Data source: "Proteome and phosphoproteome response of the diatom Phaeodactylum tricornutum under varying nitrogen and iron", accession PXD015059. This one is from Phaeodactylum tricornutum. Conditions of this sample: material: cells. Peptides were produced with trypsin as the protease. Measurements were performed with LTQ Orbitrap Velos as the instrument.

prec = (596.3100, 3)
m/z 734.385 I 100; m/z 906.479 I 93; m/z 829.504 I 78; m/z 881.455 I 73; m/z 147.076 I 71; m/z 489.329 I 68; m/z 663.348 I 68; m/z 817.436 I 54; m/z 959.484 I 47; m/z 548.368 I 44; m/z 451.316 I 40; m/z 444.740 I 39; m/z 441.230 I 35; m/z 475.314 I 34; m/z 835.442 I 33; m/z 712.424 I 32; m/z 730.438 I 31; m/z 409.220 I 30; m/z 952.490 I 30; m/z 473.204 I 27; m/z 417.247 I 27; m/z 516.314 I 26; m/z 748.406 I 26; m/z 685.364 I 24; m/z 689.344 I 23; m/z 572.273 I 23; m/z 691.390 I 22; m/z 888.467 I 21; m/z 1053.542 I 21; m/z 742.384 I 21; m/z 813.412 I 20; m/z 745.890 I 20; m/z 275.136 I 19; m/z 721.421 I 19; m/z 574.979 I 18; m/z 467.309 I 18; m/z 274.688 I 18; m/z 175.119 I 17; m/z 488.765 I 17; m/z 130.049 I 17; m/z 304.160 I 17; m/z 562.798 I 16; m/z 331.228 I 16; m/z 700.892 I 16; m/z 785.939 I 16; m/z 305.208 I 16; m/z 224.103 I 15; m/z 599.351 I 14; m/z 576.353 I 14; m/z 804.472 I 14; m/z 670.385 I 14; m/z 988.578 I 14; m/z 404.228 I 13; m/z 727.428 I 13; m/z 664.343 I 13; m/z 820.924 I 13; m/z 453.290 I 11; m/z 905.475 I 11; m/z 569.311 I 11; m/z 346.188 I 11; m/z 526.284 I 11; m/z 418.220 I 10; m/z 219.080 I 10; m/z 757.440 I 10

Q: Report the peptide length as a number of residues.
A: 14 residues long.

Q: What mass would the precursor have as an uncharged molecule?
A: 1785.908 Da = 3 × (m/z − 1.00728).

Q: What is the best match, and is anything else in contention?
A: (+304.21)-GLTDGSAFAM(+15.99)VLER
P(correct): 0.99
Also possible: -

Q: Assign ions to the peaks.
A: y6 at 734.385 | b7 at 906.479 | y7 at 881.455 | y5 at 663.348 | b6-H2O at 817.436 | a3 at 548.368 | y7^2 at 441.230 | b2 at 475.314 | b6 at 835.442 | y8 at 952.490 | y3 at 417.247 | y4 at 516.314 | b5 at 748.406 | b4 at 691.390 | b7-H2O at 888.467 | b8 at 1053.542 | precursor-CH4SO^3 at 574.979 | y1 at 175.119 | y2 at 304.160 | y5-CH4SO at 599.351 | y6-CH4SO at 670.385 | int AM(+15.99) at 219.080